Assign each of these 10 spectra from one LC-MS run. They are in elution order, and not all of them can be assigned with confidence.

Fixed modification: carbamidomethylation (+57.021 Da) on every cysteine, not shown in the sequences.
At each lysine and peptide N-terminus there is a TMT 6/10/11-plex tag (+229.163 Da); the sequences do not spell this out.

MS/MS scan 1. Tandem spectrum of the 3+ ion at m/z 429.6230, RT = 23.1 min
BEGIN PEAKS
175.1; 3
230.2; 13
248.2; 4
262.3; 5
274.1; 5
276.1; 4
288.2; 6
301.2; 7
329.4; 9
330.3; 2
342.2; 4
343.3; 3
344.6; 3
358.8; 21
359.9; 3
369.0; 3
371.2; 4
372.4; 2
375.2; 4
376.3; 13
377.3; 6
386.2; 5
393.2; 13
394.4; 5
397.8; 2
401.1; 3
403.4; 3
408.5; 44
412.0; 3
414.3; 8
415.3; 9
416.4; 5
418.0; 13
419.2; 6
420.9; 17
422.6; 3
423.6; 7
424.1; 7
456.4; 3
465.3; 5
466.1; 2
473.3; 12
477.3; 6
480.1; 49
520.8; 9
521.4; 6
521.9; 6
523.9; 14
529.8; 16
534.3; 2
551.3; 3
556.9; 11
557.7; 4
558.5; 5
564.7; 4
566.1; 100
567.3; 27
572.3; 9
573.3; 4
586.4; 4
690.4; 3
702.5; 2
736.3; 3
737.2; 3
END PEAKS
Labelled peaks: y1 at 175.1, y6^2 at 480.1, b1 at 329.4, b3^2 at 408.5, b6^2 at 556.9
Peptide candidates:
  VKEILAR	tentative
  LLKDALR	doubtful
Different peptides fit this precursor.

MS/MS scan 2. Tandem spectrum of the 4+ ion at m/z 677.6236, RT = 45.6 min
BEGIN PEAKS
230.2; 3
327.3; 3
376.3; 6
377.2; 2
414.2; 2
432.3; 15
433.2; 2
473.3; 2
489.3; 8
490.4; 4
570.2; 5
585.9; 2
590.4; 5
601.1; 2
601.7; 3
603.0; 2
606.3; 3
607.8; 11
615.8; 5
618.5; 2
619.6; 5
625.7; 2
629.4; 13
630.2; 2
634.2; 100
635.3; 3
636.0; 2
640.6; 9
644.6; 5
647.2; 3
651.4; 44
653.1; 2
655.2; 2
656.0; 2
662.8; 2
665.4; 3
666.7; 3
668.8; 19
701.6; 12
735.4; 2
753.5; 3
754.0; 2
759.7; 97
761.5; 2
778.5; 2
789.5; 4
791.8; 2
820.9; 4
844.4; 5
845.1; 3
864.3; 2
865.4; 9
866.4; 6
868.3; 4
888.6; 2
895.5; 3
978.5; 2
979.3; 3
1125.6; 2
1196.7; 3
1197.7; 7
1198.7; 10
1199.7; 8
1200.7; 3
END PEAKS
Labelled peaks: none
Peptide candidates: no confident match

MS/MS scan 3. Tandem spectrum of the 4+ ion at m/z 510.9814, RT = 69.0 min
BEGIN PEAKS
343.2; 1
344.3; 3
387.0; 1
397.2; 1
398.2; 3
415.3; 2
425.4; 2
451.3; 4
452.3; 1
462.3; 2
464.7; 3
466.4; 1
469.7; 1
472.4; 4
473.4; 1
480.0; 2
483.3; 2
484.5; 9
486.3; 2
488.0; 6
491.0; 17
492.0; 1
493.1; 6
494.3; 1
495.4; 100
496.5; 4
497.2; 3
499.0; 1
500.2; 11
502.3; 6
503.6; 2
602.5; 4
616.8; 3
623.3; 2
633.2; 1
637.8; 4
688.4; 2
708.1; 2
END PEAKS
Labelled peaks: none
Peptide candidates: none found

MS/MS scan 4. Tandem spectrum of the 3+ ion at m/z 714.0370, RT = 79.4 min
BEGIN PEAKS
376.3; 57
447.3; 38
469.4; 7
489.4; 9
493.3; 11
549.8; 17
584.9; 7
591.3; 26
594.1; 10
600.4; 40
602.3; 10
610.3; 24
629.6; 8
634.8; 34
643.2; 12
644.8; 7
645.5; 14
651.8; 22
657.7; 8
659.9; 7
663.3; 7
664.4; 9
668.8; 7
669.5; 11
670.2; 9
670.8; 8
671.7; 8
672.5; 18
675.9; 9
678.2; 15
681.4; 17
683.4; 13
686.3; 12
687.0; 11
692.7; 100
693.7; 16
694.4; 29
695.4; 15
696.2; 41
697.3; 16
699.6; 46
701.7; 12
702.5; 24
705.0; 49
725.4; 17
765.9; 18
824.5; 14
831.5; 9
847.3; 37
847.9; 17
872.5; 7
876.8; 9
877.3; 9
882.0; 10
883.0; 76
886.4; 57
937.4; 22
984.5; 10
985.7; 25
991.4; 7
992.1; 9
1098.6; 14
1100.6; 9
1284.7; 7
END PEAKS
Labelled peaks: y1 at 376.3, y2 at 447.3, y3 at 610.3, y4 at 725.4, y8^2 at 602.3, b3 at 489.4, b6 at 824.5, b7 at 937.4, b7^2 at 469.4, b8 at 1100.6, b10^2 at 651.8, b12^2 at 765.9, b13^2 at 847.3, b14^2 at 883.0, b10-H2O at 1284.7, b11-H2O^2 at 699.6
Peptide candidates:
  TTGFGMIYDSLDYAK	fairly confident
Intensity explained: 33%

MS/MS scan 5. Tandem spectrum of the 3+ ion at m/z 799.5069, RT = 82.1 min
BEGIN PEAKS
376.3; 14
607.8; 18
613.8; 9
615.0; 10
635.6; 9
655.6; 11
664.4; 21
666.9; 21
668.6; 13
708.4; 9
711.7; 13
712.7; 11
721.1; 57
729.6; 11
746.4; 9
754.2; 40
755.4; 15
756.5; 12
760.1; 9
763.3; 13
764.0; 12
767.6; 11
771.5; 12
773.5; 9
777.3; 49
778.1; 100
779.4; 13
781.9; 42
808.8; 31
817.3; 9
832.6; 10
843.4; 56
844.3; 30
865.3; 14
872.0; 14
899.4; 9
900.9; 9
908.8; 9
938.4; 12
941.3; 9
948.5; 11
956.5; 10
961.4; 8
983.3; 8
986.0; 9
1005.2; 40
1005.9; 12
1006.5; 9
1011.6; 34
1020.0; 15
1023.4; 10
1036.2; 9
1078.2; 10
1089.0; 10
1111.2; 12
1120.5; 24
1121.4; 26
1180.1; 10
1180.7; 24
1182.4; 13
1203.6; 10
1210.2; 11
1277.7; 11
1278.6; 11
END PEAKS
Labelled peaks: none
Peptide candidates: no peptide assigned

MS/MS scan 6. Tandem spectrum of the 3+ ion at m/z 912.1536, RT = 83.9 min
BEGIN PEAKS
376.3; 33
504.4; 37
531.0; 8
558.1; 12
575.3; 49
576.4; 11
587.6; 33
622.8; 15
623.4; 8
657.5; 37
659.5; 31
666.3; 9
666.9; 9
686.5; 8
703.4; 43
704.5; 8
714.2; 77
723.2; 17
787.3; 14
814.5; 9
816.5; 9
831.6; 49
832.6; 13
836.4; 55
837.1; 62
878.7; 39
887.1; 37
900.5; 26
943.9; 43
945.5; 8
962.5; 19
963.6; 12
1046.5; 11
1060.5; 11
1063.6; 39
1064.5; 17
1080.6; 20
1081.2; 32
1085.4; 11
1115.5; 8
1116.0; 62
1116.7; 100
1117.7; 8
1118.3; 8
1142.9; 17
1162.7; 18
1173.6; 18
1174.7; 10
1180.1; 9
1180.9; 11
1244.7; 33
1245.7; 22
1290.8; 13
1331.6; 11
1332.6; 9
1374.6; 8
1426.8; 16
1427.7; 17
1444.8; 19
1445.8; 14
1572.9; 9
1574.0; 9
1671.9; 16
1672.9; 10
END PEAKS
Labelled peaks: y1 at 376.3, y2 at 504.4, y3 at 575.3, y5 at 831.6, y6 at 962.5, y7 at 1063.6, y8 at 1162.7, y9 at 1290.8, y18^2 at 1116.7, b5 at 816.5, b7 at 1060.5, b7^2 at 531.0, b8 at 1173.6, b9 at 1244.7, b9^2 at 622.8, b10 at 1331.6, b10^2 at 666.3, b11 at 1444.8, b11^2 at 723.2, b12 at 1572.9, b12^2 at 787.3, b13 at 1671.9, b13^2 at 836.4, b14^2 at 887.1, b17^2 at 1080.6, b18^2 at 1116.0, b19^2 at 1180.1, y4-NH3 at 686.5, y5-NH3 at 814.5, y6-NH3 at 945.5, y7-NH3 at 1046.5, b10-H2O^2 at 657.5, b11-H2O at 1426.8, b11-H2O^2 at 714.2, y4 or b4 at 703.4, y3 M+1 at 576.4, y5 M+1 at 832.6, y6 M+1 at 963.6, y7 M+1 at 1064.5, b8 M+1 at 1174.7, b9 M+1 at 1245.7, b10 M+1 at 1332.6, b11-H2O M+1 at 1427.7, b11 M+1 at 1445.8, b12 M+1 at 1574.0, b13 M+1 at 1672.9
Peptide candidates:
  CIEALDELASLQVTMQQAQK	confident
Intensity explained: 74%

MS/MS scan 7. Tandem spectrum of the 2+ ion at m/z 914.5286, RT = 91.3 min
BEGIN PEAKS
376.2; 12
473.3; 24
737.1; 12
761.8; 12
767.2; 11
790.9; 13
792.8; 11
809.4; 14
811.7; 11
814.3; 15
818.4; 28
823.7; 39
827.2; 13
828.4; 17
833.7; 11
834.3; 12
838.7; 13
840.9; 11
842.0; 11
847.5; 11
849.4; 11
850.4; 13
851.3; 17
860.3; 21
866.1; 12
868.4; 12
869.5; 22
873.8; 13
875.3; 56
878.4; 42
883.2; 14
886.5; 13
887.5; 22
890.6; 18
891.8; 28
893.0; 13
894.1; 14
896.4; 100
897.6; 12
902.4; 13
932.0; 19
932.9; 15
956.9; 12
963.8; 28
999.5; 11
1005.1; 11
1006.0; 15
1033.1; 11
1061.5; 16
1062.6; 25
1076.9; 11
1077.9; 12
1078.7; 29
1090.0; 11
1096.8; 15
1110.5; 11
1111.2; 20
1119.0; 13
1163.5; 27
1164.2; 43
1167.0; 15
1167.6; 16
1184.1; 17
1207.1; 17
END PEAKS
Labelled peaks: none
Peptide candidates: no reliable match

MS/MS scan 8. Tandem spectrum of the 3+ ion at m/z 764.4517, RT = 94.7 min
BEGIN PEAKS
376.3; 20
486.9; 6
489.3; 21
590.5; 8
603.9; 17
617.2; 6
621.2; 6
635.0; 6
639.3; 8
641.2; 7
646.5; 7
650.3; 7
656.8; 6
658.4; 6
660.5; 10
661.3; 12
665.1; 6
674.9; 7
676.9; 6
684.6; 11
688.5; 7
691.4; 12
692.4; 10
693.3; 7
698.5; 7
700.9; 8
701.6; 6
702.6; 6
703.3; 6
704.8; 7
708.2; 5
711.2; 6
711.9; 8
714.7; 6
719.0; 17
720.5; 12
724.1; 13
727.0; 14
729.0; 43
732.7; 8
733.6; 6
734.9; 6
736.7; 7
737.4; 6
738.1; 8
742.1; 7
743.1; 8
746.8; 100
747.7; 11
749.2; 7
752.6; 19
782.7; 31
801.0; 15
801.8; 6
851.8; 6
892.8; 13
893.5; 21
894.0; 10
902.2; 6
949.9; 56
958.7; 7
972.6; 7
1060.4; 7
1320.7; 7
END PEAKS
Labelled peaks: y1 at 376.3, y2 at 489.3, y3 at 590.5, y4 at 691.4, y7 at 972.6, y7^2 at 486.9, y10^2 at 698.5, y11^2 at 749.2, b8^2 at 603.9, b9^2 at 660.5, b12^2 at 801.0, b14^2 at 902.2, b15^2 at 958.7, b15-H2O^2 at 949.9
Peptide candidates:
  LGFFTTYFLPLATTLK	fairly confident
Intensity explained: 26%

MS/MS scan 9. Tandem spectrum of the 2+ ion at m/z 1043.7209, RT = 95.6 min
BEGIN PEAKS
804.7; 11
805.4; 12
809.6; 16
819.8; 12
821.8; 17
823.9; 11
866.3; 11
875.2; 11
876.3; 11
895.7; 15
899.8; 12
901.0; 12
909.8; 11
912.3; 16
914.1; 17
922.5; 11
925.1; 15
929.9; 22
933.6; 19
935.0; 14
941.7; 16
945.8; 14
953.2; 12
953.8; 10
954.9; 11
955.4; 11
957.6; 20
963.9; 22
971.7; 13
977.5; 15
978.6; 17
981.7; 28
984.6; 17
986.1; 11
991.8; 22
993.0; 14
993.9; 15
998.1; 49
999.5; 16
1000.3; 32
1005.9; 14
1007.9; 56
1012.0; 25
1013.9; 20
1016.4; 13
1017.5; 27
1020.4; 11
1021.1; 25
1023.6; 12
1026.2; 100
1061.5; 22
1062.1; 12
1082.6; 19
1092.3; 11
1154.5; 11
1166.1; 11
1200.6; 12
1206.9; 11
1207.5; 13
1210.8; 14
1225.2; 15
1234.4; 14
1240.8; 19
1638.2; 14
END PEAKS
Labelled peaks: none
Peptide candidates: unknown

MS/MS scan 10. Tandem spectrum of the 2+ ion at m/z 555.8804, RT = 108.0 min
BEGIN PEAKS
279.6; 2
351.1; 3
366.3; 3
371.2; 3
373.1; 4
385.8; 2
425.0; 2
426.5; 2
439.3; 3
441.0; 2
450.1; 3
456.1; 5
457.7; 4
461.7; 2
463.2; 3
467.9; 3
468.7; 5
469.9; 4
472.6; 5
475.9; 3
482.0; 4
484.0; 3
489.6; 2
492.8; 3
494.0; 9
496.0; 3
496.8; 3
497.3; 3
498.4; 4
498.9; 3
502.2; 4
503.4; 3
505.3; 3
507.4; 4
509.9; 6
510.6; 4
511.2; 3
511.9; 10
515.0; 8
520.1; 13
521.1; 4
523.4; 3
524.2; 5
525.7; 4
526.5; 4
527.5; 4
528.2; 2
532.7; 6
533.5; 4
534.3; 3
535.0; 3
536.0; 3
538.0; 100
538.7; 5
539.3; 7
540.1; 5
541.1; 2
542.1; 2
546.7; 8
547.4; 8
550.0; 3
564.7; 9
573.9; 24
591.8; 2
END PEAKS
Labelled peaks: none
Peptide candidates: unassigned

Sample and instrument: organism=Mus musculus. The proteins were cleaved with trypsin. Mass spectrometer: Orbitrap Eclipse. Fragmentation method: CID. Low-resolution MS/MS; allow 0.5 m/z on fragment masses.